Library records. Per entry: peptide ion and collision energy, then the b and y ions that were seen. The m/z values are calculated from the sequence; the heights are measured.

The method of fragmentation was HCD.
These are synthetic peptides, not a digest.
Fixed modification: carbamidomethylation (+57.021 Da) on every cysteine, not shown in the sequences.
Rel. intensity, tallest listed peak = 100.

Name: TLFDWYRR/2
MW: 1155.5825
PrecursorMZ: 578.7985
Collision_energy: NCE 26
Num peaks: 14
175.1190 23 y1
215.1390 25 b2
331.2201 1 y2
340.6850 100 y4++
362.2074 3 b3
398.1985 4 y5++
471.7327 16 y6++
477.2344 9 b4
494.2834 1 y3
528.2747 4 y7++
680.3627 14 y4
795.3896 5 y5
942.4581 6 y6
982.4781 14 b7

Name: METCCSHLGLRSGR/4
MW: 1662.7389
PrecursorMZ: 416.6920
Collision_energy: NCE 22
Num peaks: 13
175.1190 4 y1
261.0904 15 b2
323.1932 4 y6++
379.7352 4 y7++
381.5331 3 y10+++
434.8766 17 y11+++
448.2647 4 y8++
468.5592 100 y12+++
491.7807 10 y9++
511.5734 41 y13+++
571.7960 23 y10++
651.8113 11 y11++
702.3351 1 y12++

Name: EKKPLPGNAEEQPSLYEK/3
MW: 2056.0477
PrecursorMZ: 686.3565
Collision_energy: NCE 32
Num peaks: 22
147.1128 38 y1
258.1448 14 b2
368.6974 17 y6++
386.2398 39 b3
439.2187 16 y3
468.2691 7 b9++
532.7904 6 b10++
552.3028 10 y4
596.3766 10 b5
597.3117 12 b11++
639.3348 8 y5
661.3409 18 b12++
731.3464 14 y13++
736.3876 100 y6
809.9254 4 b15++
836.4149 6 y15++
864.4462 14 y7
891.4570 4 b16++
900.4623 5 y16++
993.4888 26 y8
1122.5314 17 y9
1193.5685 9 y10

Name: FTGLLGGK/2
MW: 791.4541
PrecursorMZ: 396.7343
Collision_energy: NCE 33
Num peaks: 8
147.1128 25 y1
204.1343 22 y2
249.1234 12 b2
261.1557 71 y3
374.2398 58 y4
487.3239 6 y5
544.3453 100 y6
645.3930 54 y7

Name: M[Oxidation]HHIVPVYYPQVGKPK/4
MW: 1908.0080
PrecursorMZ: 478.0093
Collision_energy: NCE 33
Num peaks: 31
147.1128 47 y1
244.1656 76 y2
264.6788 6 y5++
268.1259 24 b4++
285.1016 23 b2
317.6601 34 b5++
366.1865 35 b6++
372.2605 5 y3
377.2345 83 y7++
415.7207 37 b7++
422.1605 100 b3
425.9081 16 y11+++
429.2820 74 y4
458.7662 12 y8++
494.2517 5 b12+++
497.2524 51 b8++
513.2589 7 b13+++
528.3504 74 y5
535.2446 95 b4
540.2979 21 y9++
578.7841 21 b9++
588.3081 12 b15+++
589.8320 7 y10++
634.3130 84 b5
638.3585 54 y11++
656.4090 19 y6
753.4617 84 y7
830.4341 46 b7
916.5251 18 y8
993.4975 26 b8
1079.5884 25 y9

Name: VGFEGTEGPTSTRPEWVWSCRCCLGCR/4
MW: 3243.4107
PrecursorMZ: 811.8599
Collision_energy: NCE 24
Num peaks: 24
157.0972 10 b2
175.1190 3 y1
304.1656 25 b3
433.2082 26 b4
490.2296 5 b5
591.2773 3 b6
660.3149 2 b13++
694.6394 2 y15+++
720.3199 7 b7
728.3220 4 y16+++
757.3326 4 y17+++
777.3414 4 b8
807.3745 28 b21+++
823.3661 26 y19+++
842.3733 70 y20+++
885.3875 29 y21+++
919.0701 18 y22+++
938.0772 100 y23+++
963.4050 3 y14++
975.4418 17 b10
981.0914 40 y24+++
981.4175 87 y7
1030.1143 6 y25+++
1049.1213 23 y26+++

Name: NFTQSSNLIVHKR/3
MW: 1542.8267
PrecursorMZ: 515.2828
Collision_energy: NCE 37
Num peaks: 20
175.1190 38 y1
220.6400 9 y3++
262.1186 19 b2
270.1743 6 y4++
303.2139 20 y2
326.7163 2 y5++
363.1663 5 b3
383.2583 3 y6++
440.2728 62 y3
440.2798 62 y7++
483.7958 8 y8++
527.3118 22 y9++
539.3412 100 y4
591.3411 6 y10++
641.8649 17 y11++
652.4253 67 y5
765.5094 23 y6
879.5523 22 y7
966.5844 27 y8
1053.6163 63 y9

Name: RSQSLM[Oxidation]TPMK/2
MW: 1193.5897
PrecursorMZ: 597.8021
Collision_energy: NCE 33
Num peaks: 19
147.1128 57 y1
244.1404 2 b2
278.1533 16 y2
286.6612 3 b5++
360.1789 19 b6++
372.1990 4 b3
375.2061 100 y3
410.7027 14 b7++
459.2291 17 b8++
459.2310 17 b4
476.2537 19 y4
572.3151 26 b5
623.2891 3 y5
719.3505 22 b6
820.3982 58 b7
823.4052 2 y7
951.4638 1 y8
1038.4958 3 y9
1048.4915 22 b9

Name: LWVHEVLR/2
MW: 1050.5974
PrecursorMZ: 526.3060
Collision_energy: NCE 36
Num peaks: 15
175.1190 18 y1
288.2030 5 y2
300.1707 48 b2
327.1901 67 y5++
376.7243 20 y6++
387.2714 19 y3
399.2391 1 b3
469.7640 10 y7++
516.3140 48 y4
536.2980 1 b4
653.3729 100 y5
665.3406 2 b5
752.4413 93 y6
764.4090 2 b6
938.5207 14 y7

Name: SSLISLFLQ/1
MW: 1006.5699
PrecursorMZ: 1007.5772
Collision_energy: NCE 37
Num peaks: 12
147.0764 100 y1
175.0713 21 b2
260.1605 75 y2
288.1554 77 b3
401.2395 28 b4
407.2289 16 y3
488.2715 20 b5
520.3130 7 y4
601.3555 3 b6
607.3450 2 y5
720.4291 1 y6
748.4240 1 b7

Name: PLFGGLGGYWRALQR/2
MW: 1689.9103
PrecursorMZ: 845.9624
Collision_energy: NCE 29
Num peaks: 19
175.1190 100 y1
211.1441 44 b2
358.2125 15 b3
415.2340 6 b4
416.2616 5 y3
472.2554 5 b5
487.2987 26 y4
553.7963 7 y9++
585.3395 19 b6
638.3353 6 b12++
667.3598 7 y12++
740.8940 38 y13++
758.9066 19 b14++
797.4361 28 y14++
862.4457 7 b9
1106.5853 7 y9
1204.6262 16 b11
1388.7473 8 b13
1516.8059 32 b14

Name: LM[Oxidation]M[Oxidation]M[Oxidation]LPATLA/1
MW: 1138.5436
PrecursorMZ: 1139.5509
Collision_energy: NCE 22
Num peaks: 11
408.1621 4 b3
472.2766 14 y5
555.1975 13 b4
585.3607 7 y6
668.2816 100 b5
732.3961 3 y7
765.3344 2 b6
836.3715 23 b7
879.4315 10 y8
937.4192 31 b8
1050.5032 62 b9

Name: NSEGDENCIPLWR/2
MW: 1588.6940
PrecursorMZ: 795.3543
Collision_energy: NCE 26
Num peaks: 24
175.1190 8 y1
202.0822 11 b2
331.1248 7 b3
361.1983 6 y2
388.1463 2 b4
474.2823 3 y3
503.1732 4 b5
571.3351 100 y4
630.2955 1 y10++
632.2158 3 b6
684.4191 10 y5
694.8168 5 y11++
738.3328 3 y12++
746.2587 2 b7
844.4498 10 y6
906.2894 4 b8
958.4927 13 y7
1019.3735 8 b9
1087.5353 7 y8
1202.5623 5 y9
1229.5103 1 b11
1259.5837 19 y10
1388.6263 5 y11
1415.5896 1 b12

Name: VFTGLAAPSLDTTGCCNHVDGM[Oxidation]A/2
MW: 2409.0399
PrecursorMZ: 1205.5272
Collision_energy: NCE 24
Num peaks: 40
237.0903 1 y2
247.1441 4 b2
294.1118 2 y3
348.1918 2 b3
405.2133 4 b4
409.1388 2 y4
508.2072 1 y5
518.2973 17 b5
589.3344 40 b6
645.2661 2 y6
660.3715 73 b7
757.4243 2 b8
759.3090 2 y7
844.4564 3 b9
875.8451 29 y16++
911.3636 18 y17++
919.3397 3 y8
946.8822 7 y18++
957.5404 5 b10
1001.4615 1 b19++
1003.4243 2 y19++
1031.9349 6 y20++
1058.9750 2 b20++
1072.5674 3 b11
1079.3704 3 y9
1082.4589 11 y21++
1087.4857 1 b21++
1136.3917 12 y10
1155.9930 2 y22++
1161.0034 3 b22++
1237.4395 6 y11
1274.6627 2 b13
1331.6842 1 b14
1338.4872 10 y12
1453.5140 15 y13
1566.5981 3 y14
1653.6301 4 y15
1750.6830 100 y16
1821.7201 25 y17
1892.7572 10 y18